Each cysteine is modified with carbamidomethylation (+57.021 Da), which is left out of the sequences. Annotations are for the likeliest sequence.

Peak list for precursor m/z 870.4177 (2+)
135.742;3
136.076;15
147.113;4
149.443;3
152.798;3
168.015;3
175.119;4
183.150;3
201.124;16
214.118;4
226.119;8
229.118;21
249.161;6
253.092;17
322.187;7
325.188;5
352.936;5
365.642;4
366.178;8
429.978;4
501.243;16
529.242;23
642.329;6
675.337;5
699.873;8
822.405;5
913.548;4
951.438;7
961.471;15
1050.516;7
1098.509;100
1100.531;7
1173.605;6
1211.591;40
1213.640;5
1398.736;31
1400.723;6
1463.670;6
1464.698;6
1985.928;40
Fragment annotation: y1 = 175.119, y2 = 322.187, y6 = 822.405, y7 = 951.438, y8 = 1098.509, y9 = 1211.591, y11 = 1463.670, b4 = 529.242, b5 = 642.329, y5-H2O = 675.337, a2 = 249.161, a4 = 501.243, internal ID-CO = 201.124, internal ID = 229.118, internal DH = 253.092, internal IDH = 366.178, immonium Y = 136.076
Sequence: YIDHIFEELEEFR (near certain)
Elemental formula: C81H114N18O25
Theoretical neutral mass: 1738.8203 Da
Mass error: +0.3 ppm
Intensity explained: 62%
Cleavages seen: 7 of 12
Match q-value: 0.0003
Order not shown by the fragments: Y1-I2, D3-H4, E8-E11

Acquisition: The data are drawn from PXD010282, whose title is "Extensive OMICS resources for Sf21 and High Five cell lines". The study's record names Spodoptera frugiperda and Trichoplusia ni. The sample: strain: High Five; material: cells; extract: tryptic peptides, high pH reversed-phase prefractionated; method: MaxQuant Andromeda peak list, HCD FTMS. The enzyme used for digestion was trypsin. Multiply charged fragments may be listed at their singly charged m/z, since the data were charge-deconvoluted.